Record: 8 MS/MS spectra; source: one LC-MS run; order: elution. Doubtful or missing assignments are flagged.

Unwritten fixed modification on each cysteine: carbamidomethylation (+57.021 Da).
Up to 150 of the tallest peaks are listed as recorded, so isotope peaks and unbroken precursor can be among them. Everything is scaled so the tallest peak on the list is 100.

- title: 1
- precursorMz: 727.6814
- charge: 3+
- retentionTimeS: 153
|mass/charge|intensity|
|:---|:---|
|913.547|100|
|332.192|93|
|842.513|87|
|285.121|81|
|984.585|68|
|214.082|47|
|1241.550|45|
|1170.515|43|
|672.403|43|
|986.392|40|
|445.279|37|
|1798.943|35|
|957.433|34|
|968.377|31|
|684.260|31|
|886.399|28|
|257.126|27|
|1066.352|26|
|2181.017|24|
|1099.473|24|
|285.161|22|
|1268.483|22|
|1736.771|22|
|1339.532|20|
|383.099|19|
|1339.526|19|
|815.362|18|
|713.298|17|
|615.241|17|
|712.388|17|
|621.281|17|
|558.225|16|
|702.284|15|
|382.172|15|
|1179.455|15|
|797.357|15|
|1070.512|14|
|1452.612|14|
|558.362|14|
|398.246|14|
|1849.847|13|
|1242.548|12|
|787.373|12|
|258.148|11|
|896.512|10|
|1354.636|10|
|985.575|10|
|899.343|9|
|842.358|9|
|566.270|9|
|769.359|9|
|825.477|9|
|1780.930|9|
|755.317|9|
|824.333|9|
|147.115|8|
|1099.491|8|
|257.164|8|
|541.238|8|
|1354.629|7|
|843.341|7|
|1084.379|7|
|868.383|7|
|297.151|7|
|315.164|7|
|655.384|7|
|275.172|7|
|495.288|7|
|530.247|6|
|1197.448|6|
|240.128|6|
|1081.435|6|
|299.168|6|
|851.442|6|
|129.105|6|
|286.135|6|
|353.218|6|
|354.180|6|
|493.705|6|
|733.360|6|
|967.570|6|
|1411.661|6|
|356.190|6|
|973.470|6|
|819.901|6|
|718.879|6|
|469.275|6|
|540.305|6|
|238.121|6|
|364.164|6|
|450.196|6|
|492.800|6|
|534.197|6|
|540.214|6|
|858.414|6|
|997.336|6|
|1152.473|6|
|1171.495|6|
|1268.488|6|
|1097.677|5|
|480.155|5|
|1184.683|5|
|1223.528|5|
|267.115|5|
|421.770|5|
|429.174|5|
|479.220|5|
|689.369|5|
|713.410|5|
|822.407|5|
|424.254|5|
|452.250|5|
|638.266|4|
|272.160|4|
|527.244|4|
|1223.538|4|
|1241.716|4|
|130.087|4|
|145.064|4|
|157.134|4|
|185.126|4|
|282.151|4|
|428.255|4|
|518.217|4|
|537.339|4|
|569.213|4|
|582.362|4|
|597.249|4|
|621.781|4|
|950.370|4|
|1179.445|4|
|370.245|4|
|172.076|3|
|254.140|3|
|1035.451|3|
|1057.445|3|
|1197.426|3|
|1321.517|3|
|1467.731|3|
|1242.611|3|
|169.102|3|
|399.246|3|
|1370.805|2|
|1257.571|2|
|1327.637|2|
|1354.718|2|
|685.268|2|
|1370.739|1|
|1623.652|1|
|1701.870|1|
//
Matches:
1) S[Phospho]GSAPPSM[Oxidation]EGSLAALGNLIGQK	50%
2) SGS[Phospho]APPSM[Oxidation]EGSLAALGNLIGQK	45%
The doubt is over which residue is modified.
Observed mass: 2180.022 Da
What each peak is, taking the likeliest candidate: [(130.09, "y1-17"), (147.12, "y1"), (214.08, "b3-98"), (257.16, "y2-18"), (258.15, "y2-17"), (272.16, "internal SLA"), (275.17, "y2"), (285.12, "b4-98"), (315.16, "y3-17"), (332.19, "y3"), (382.17, "b5-98"), (383.10, "b4"), (428.26, "y4-17"), (445.28, "y4"), (479.22, "b6-98"), (480.16, "b5"), (492.80, "y10(2+)"), (558.23, "internal PPSM[Oxidation]E"), (558.36, "y5"), (655.38, "y6-17"), (672.40, "y6"), (713.30, "b8-98"), (825.48, "y8-17"), (842.51, "y8"), (851.44, "y17(2+)"), (896.51, "y9-17"), (913.55, "y9"), (967.57, "y10-17"), (984.59, "y10"), (986.39, "b11-98"), (997.34, "b10"), (1066.35, "b11-18"), (1084.38, "b11"), (1097.68, "y11"), (1099.47, "b12-98"), (1170.52, "b13-98"), (1179.46, "b12-18"), (1197.45, "b12"), (1241.55, "b14-98"), (1241.72, "y13"), (1242.55, "b14-98 isotope"), (1268.49, "b13"), (1321.52, "b14-18"), (1339.53, "b14"), (1354.63, "b15-98"), (1411.66, "b16-98"), (1452.61, "b15"), (1701.87, "y17"), (1736.77, "b18"), (1780.93, "y18-18"), (1798.94, "y18"), (1849.85, "b19")]

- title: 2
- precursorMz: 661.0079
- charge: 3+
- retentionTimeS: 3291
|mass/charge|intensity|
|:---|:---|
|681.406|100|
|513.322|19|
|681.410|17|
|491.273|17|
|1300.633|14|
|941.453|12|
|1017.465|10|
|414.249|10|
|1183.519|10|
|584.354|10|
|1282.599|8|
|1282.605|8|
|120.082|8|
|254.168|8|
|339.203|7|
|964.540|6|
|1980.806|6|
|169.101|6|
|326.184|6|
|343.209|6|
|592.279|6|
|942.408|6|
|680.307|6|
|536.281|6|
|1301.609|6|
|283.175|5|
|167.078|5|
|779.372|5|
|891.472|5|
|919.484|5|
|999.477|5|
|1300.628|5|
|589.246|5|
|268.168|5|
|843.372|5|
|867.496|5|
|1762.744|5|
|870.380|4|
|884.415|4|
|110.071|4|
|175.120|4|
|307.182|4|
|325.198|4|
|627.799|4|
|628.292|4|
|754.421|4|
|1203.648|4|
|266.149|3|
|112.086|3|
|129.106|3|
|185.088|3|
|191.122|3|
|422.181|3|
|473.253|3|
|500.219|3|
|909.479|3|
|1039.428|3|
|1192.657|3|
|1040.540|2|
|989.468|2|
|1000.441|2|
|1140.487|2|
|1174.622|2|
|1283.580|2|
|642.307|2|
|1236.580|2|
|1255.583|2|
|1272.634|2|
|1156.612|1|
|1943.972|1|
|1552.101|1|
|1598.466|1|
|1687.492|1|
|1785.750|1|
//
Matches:
1) RPAPS[Phospho]PPSFPSVPAVAPAR	95%
Bonds covered: 11 of 18 | Observed mass: 1980.002 Da | Residues the ladder does not order: R1-A3, P4-S5, P6-S8, S11-V12, P17-A18
What each peak is: [(112.09, "imm R-17"), (120.08, "imm F"), (175.12, "y1"), (266.15, "internal PAP"), (268.17, "internal VPA"), (307.18, "b3-18"), (325.20, "b3"), (326.18, "y3-17"), (339.20, "internal PAVA"), (343.21, "y3"), (414.25, "y4"), (491.27, "b5-98"), (500.22, "b9-18(2+)"), (513.32, "y5"), (584.35, "y6"), (589.25, "b5"), (592.28, "b11-18(2+)"), (642.31, "b12-17(2+)"), (681.41, "y7"), (867.50, "y9"), (870.38, "b8"), (919.48, "b9-98"), (964.54, "y10"), (989.47, "a9"), (1000.44, "b9-17"), (1017.47, "b9"), (1183.52, "b11-18"), (1282.60, "b12-18"), (1283.58, "b12-17"), (1300.63, "b12")]

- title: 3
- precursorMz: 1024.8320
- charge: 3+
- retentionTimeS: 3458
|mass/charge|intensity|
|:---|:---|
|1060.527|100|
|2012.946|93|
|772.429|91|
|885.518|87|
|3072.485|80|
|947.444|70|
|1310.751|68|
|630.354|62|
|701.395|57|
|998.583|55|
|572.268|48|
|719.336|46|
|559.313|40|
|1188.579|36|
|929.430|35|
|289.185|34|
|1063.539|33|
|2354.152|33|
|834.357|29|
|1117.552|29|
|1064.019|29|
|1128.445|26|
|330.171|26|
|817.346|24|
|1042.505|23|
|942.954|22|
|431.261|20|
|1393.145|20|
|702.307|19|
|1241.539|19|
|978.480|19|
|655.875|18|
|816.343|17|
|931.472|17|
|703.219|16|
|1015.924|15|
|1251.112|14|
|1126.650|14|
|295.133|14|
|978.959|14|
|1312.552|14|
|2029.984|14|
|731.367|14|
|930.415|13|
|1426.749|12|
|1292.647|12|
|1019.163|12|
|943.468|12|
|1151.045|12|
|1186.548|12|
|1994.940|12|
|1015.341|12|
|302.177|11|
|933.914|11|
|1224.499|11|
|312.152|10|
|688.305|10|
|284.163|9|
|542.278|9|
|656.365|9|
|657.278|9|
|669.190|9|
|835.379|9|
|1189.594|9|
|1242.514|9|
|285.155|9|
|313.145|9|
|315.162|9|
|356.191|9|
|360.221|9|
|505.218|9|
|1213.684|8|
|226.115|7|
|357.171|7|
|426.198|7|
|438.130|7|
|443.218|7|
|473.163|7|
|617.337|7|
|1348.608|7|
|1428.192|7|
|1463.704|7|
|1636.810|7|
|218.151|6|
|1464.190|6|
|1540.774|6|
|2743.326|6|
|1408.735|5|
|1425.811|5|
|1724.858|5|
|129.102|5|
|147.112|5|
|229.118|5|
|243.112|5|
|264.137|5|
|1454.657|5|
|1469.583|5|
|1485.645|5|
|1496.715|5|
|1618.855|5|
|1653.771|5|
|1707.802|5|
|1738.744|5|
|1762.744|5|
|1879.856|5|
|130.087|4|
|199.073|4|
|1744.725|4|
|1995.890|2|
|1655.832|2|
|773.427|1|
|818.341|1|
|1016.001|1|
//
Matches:
1) [Acetyl]-SSLNQFDLLGADDNDDPSQLLAAAQAAAAK	99%
Bonds covered: 23 of 29 | Observed mass: 3071.474 Da | Residues the ladder does not order: S1-L3, N4-Q5, D12-N14
What each peak is: [(129.10, "y1-18"), (130.09, "y1-17"), (147.11, "y1"), (199.07, "b2-18"), (218.15, "y2"), (229.12, "internal DL"), (285.16, "internal AAAA"), (289.19, "y3"), (312.15, "b3-18"), (330.17, "b3"), (356.19, "internal LNQ"), (360.22, "y4"), (426.20, "b4-18"), (431.26, "y5"), (559.31, "y6"), (572.27, "b5"), (630.35, "y7"), (655.88, "y14(2+)"), (701.40, "y8"), (702.31, "b6-17"), (719.34, "b6"), (772.43, "y9"), (773.43, "y9 isotope"), (816.34, "b7-18"), (817.35, "b7-17"), (834.36, "b7"), (885.52, "y10"), (929.43, "b8-18"), (930.42, "b8-17"), (942.95, "y19(2+)"), (947.44, "b8"), (978.48, "y20(2+)"), (998.58, "y11"), (1019.16, "p-17(3+)"), (1042.51, "b9-18"), (1060.53, "b9"), (1063.54, "y22(2+)"), (1117.55, "b10"), (1126.65, "y12"), (1188.58, "b11"), (1213.68, "y13"), (1251.11, "y25(2+)"), (1310.75, "y14"), (1408.74, "y15-17"), (1463.70, "y29-17(2+)"), (1540.77, "y16"), (1636.81, "y17-18"), (1744.73, "b16-18"), (1762.74, "b16"), (1994.94, "y21-18"), (1995.89, "y21-17"), (2012.95, "y21"), (2354.15, "y24"), (2743.33, "y27"), (3072.49, "p")]

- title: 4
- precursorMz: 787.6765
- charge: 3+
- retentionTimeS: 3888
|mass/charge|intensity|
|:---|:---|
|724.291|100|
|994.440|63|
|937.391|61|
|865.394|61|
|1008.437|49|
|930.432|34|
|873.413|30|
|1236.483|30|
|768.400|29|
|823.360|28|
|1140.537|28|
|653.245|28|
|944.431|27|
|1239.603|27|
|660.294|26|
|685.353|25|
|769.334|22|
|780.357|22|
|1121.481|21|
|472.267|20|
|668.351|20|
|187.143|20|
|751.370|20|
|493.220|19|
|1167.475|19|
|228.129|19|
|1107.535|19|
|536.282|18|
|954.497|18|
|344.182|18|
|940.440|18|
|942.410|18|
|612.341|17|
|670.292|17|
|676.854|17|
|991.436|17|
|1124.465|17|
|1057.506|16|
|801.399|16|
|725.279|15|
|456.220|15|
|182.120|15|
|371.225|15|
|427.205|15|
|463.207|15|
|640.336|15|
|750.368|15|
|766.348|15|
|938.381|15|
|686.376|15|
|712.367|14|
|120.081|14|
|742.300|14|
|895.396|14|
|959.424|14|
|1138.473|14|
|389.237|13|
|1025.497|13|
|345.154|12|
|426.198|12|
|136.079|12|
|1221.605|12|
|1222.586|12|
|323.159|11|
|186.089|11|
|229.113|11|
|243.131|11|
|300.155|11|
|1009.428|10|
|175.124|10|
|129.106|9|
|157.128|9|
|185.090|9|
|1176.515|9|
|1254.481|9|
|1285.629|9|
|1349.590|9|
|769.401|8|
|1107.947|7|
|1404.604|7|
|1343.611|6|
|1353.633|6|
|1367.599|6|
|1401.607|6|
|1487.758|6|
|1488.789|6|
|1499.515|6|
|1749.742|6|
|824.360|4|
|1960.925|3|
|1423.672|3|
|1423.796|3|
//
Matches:
1) LNLDRSS[Phospho]GDESLEDDVM[Oxidation]EIK	50%
2) LNLDRS[Phospho]SGDESLEDDVM[Oxidation]EIK	50%
The doubt is over which residue is modified.
Observed mass: 2360.008 Da
What each peak is, taking the likeliest candidate: [(228.13, "b2"), (371.23, "y3-18"), (389.24, "y3"), (536.28, "y4"), (612.34, "b5"), (750.37, "y6"), (768.40, "b7-98"), (769.40, "b7-98 isotope"), (801.40, "y7-64"), (865.39, "y7"), (940.44, "b9-98"), (994.44, "y8"), (1107.54, "y9"), (1107.95, "b19(2+)"), (1124.47, "y19(2+)"), (1167.48, "b10"), (1236.48, "b11-18"), (1254.48, "b11"), (1349.59, "b12-18"), (1367.60, "b12")]
Apparently also in the isolation window: TIEVQNPATGEVLANVACM[Oxidation]GNR (3+, m/z 787.38): b3 344.18, y4 493.22, y5 653.25, b6 685.35, y8 937.39, y9 1008.44

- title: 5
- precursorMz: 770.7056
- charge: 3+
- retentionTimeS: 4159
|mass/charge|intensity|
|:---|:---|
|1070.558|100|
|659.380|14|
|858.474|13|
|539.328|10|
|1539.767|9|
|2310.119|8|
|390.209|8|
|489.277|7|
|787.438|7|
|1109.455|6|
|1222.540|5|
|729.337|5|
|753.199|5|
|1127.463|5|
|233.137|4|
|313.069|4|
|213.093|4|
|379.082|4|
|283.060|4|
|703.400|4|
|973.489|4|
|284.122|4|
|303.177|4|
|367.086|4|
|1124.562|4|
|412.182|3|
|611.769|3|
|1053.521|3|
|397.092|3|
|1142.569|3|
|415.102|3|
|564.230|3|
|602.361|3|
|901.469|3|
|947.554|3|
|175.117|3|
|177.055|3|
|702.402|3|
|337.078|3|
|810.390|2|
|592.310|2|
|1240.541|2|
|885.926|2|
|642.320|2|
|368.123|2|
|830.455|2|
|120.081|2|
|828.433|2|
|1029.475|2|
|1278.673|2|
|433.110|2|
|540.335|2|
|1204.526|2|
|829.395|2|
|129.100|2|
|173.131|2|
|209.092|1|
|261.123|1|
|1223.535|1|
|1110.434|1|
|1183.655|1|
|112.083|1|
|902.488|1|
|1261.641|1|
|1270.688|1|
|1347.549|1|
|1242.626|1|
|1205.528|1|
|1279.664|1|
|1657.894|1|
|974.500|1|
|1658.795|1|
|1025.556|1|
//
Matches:
1) SIS[Phospho]PSTSSVNSLPDAQGLVSGAR	50%
2) S[Phospho]ISPSTSSVNSLPDAQGLVSGAR	40%
The doubt is over which residue is modified.
Observed mass: 2309.095 Da
What each peak is, taking the likeliest candidate: [(173.13, "a2"), (175.12, "y1"), (284.12, "internal PDA"), (303.18, "y3"), (368.12, "b3"), (390.21, "y4"), (412.18, "internal PDAQ"), (489.28, "y5"), (602.36, "y6"), (642.32, "b7-98"), (659.38, "y7"), (729.34, "b8-98"), (787.44, "y8"), (858.47, "y9"), (973.49, "y10"), (974.50, "y10 isotope"), (1029.48, "b11-98"), (1053.52, "y11-17"), (1070.56, "y11"), (1109.46, "b11-18"), (1110.43, "b11-17"), (1127.46, "b11"), (1142.57, "b12-98"), (1183.66, "y12"), (1222.54, "b12-18"), (1223.54, "b12-18 isotope"), (1240.54, "b12"), (1270.69, "y13")]

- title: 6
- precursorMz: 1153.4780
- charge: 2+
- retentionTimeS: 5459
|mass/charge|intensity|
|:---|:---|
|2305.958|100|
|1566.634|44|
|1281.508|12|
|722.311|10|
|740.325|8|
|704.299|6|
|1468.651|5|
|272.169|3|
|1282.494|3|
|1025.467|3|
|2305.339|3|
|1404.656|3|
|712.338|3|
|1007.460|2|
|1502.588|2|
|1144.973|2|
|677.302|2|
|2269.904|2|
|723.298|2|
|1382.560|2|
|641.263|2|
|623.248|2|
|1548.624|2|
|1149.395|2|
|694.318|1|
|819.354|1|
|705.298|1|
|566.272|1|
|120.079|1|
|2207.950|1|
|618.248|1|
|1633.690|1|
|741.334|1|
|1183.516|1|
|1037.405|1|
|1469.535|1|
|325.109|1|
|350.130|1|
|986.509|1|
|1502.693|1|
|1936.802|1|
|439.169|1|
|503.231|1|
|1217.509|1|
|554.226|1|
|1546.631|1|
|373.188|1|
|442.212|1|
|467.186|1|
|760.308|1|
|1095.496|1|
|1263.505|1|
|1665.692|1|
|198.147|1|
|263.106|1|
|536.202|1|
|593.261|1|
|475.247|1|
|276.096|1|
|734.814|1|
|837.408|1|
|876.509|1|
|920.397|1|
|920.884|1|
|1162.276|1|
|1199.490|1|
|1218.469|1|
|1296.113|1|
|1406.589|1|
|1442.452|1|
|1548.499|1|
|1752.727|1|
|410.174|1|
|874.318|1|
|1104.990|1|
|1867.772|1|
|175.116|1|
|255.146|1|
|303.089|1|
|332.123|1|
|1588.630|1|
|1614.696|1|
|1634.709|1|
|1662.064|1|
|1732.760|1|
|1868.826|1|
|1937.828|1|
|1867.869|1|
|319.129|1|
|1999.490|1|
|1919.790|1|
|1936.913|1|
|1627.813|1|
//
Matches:
1) GFFDSSVPSTPM[Oxidation]YNSSFS[Phospho]PR	70%
2) GFFDSSVPSTPM[Oxidation]YNSS[Phospho]FSPR	15%
The doubt is over which residue is modified.
Observed mass: 2304.941 Da
What each peak is, taking the likeliest candidate: [(120.08, "imm F"), (255.15, "y2-17"), (263.11, "internal FD"), (272.17, "y2"), (410.17, "internal FFD"), (439.17, "y3"), (467.19, "b4"), (554.23, "b5"), (623.25, "b6-18"), (641.26, "b6"), (712.34, "a7"), (722.31, "b7-18"), (740.33, "b7"), (741.33, "b7 isotope"), (760.31, "y6"), (819.35, "b8-18"), (920.40, "y16(2+)"), (1007.46, "b10-18"), (1025.47, "b10"), (1037.41, "y8"), (1144.97, "p-17(2+)"), (1183.52, "y10-98"), (1217.51, "y10-64"), (1263.51, "y10-18"), (1281.51, "y10"), (1382.56, "y11"), (1468.65, "y13-98"), (1546.63, "b14"), (1548.62, "y13-18"), (1566.63, "y13"), (1633.69, "b15"), (1665.69, "y14"), (1752.73, "y15"), (1867.77, "b17"), (1936.80, "b18-98"), (2305.96, "p")]

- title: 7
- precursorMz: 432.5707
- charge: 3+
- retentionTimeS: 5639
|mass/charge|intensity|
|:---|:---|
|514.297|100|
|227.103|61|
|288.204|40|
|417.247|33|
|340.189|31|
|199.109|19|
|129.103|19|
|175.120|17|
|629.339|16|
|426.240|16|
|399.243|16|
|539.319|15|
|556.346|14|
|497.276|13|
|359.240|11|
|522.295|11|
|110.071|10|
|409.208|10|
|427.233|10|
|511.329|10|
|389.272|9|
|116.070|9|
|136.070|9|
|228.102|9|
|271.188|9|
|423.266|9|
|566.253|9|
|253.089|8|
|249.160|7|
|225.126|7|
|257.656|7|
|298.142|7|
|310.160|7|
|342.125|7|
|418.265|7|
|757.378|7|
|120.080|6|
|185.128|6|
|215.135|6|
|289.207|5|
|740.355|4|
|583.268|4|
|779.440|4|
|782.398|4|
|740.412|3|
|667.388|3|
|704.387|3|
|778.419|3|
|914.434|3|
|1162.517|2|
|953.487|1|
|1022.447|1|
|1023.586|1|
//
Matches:
1) KAPELQDPEIR	99%
Bonds covered: 7 of 10 | Observed mass: 1294.690 Da | Residues the ladder does not order: K1-E4
What each peak is: [(175.12, "y1"), (199.11, "internal PE-28"), (227.10, "internal PE"), (257.66, "y4(2+)"), (288.20, "y2"), (289.21, "y2 isotope"), (298.14, "internal APE"), (340.19, "internal PEL"), (399.24, "y3-18"), (409.21, "b4-17"), (417.25, "y3"), (426.24, "b4"), (427.23, "y7-17(2+)"), (497.28, "y4-17"), (511.33, "a5"), (514.30, "y4"), (522.30, "b5-17"), (539.32, "b5"), (629.34, "y5"), (667.39, "b6"), (740.36, "y6-17"), (757.38, "y6"), (782.40, "b7")]

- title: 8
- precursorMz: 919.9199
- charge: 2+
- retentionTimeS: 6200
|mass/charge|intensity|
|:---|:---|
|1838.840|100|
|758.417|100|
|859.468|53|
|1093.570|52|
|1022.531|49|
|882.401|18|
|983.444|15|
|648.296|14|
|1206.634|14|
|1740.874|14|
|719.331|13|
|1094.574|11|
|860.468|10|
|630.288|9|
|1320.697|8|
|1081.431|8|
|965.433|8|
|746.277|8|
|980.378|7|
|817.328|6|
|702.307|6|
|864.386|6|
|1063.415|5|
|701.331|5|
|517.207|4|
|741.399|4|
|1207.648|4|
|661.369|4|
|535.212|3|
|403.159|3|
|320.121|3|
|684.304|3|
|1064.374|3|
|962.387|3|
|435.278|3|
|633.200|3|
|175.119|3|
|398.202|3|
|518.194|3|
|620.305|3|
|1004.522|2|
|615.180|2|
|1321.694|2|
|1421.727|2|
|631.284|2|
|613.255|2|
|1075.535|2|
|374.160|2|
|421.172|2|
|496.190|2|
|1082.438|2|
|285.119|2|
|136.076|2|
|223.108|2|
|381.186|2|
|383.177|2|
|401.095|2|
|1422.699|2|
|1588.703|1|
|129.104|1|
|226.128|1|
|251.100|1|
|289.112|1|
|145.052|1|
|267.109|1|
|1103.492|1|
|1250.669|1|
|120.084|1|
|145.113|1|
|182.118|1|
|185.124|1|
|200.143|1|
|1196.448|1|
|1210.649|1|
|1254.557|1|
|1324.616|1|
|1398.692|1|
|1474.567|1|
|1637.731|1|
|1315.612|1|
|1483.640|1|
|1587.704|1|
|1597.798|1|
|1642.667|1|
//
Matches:
1) SYS[Phospho]TNLAYTPPEFLR	75%
2) S[Phospho]YSTNLAYTPPEFLR	20%
The doubt is over which residue is modified.
Observed mass: 1837.825 Da
What each peak is, taking the likeliest candidate: [(120.08, "imm F"), (136.08, "imm Y"), (175.12, "y1"), (223.11, "a2"), (251.10, "b2"), (320.12, "b3-98"), (421.17, "b4-98"), (435.28, "y3"), (535.21, "b5-98"), (615.18, "b5-18"), (633.20, "b5"), (648.30, "b6-98"), (661.37, "y5"), (719.33, "b7-98"), (741.40, "y6-17"), (746.28, "b6"), (758.42, "y6"), (817.33, "b7"), (859.47, "y7"), (860.47, "y7 isotope"), (882.40, "b8-98"), (980.38, "b8"), (983.44, "b9-98"), (1004.52, "y8-18"), (1022.53, "y8"), (1063.42, "b9-18"), (1081.43, "b9"), (1082.44, "b9 isotope"), (1093.57, "y9"), (1094.57, "y9 isotope"), (1206.63, "y10"), (1320.70, "y11"), (1321.69, "y11 isotope"), (1421.73, "y12"), (1838.84, "p")]

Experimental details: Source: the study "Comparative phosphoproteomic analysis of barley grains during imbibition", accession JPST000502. The sample: organism: Hordeum vulgare; strain: Golden Promise; material: embryo; extract: phosphopeptide enrichment (HAMMOC, titania). Digestion of the proteins employed trypsin. MS used: TripleTOF 5600.